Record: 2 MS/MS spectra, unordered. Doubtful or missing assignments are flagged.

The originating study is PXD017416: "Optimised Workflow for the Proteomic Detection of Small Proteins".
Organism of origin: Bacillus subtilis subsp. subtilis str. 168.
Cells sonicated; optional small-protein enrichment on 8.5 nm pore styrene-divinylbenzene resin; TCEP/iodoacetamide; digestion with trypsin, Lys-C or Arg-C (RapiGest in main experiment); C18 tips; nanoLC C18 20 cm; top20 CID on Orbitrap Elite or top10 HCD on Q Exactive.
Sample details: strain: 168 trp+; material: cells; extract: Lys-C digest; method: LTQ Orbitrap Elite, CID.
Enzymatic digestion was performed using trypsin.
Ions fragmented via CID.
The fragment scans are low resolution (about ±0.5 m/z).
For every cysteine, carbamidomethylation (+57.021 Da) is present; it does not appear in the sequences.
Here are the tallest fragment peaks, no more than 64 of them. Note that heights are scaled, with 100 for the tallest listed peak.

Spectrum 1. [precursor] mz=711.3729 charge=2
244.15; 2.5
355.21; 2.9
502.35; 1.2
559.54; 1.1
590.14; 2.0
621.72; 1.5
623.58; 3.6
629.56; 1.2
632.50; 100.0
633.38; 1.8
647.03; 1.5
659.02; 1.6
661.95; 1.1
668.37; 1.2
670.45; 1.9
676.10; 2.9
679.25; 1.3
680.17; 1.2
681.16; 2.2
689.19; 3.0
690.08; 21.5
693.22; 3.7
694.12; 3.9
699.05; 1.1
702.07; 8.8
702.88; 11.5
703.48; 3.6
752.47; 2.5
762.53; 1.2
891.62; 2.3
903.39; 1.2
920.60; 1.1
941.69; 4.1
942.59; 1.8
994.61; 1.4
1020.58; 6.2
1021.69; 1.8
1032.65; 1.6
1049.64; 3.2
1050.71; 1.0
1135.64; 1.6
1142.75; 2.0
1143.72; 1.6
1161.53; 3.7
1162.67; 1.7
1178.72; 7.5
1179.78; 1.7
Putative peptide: [+43.0058]-DIRIEHIEEPK
Probability correct: 75%
Runners-up: anything else (25%)
Fragment assignments: 355.21 = y3-H2O | 502.35 = y4 | 623.58 = y10-H2O^2+ | 632.50 = y10^2+ | 670.45 = b5 | 702.07 = p-H2O^2+ | 752.47 = y6 | 920.60 = b7 | 1049.64 = b8 | 1050.71 = b8 isotope | 1161.53 = b9-NH3 | 1162.67 = b9-NH3 isotope | 1178.72 = b9 | 1179.78 = b9 isotope

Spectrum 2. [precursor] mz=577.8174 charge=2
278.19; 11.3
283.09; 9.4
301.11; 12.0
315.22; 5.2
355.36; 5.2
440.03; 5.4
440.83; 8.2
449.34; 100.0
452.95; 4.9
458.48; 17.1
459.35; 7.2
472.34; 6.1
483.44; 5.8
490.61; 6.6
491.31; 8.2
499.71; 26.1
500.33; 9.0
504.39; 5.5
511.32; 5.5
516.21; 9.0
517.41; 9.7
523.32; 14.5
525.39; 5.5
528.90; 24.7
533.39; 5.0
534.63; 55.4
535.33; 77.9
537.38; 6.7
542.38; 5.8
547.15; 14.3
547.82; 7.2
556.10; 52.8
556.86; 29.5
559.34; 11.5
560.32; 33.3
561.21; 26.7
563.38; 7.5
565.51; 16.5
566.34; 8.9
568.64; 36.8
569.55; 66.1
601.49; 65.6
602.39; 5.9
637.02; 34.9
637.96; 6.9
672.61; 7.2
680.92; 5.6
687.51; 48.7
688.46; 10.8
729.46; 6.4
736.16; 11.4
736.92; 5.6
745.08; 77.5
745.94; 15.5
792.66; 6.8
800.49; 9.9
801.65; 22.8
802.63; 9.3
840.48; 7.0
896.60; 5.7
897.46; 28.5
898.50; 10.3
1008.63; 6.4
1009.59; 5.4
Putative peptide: [+43.0058]-LTPAGSRNPAK
Probability correct: 80%
Runners-up: anything else (20%)
Fragment assignments: 315.22 = y3 | 449.34 = y9^2+ | 483.44 = b5 | 499.71 = y10^2+ | 542.38 = a6 | 568.64 = p-H2O^2+ | 729.46 = y7 | 800.49 = y8 | 840.48 = b8 | 897.46 = y9 | 898.50 = y9 isotope | 1008.63 = b10